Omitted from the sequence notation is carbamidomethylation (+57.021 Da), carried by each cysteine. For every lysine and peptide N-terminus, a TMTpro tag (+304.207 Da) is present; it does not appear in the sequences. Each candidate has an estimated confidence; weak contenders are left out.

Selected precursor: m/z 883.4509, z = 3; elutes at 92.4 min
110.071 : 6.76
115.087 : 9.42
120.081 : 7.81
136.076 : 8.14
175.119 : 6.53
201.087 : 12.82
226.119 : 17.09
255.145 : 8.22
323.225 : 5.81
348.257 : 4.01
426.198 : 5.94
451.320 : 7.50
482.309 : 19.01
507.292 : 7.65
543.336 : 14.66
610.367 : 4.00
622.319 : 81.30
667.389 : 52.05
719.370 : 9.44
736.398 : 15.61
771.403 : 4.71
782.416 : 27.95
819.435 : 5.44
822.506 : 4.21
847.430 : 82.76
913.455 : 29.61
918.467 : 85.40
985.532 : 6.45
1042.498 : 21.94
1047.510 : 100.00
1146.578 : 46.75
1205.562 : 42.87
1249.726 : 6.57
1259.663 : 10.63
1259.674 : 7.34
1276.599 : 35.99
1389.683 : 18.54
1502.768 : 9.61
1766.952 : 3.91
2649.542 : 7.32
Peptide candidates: {"AMDPQAEVLLAYEMN[+0.9840]GQPLPR": "confident"}
PTMs: deamidation on N15
Molecular formula: C110[13C]7H187N27[15N]2O36S2
Backbone bonds with an ion: 17 of 20
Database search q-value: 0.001
Observed mass: 2647.331 Da
Matched peaks: 175.119 [y_1] | 482.309 [y_4] | 610.367 [y_5] | 667.389 [y_6] | 782.416 [y_7] | 913.455 [y_8] | 1042.498 [y_9] | 1205.562 [y_10] | 1276.599 [y_11] | 1389.683 [y_12] | 1502.768 [y_13] | 507.292 [b_2] | 622.319 [b_3] | 719.370 [b_4] | 847.430 [b_5] | 918.467 [b_6] | 1047.510 [b_7] | 1146.578 [b_8] | 1259.663 [b_9] | 255.145 [y_2-NH3] | 348.257 [a_1] | 819.435 [a_5] | 201.087 [int AE] | 226.119 [int PQ] | 426.198 [int PQAE] | 136.076 [Imm-Y]

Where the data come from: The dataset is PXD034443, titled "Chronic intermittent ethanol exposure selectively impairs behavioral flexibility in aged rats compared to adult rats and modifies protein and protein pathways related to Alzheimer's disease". Taxon: Rattus norvegicus. Experimental condition: material: hippocampus; time: young adult (8 weeks old at start); tmt mix: ethanol gavage and water gavage rats; fraction: 16. Proteolysis: trypsin. Instrument | Q Exactive HF.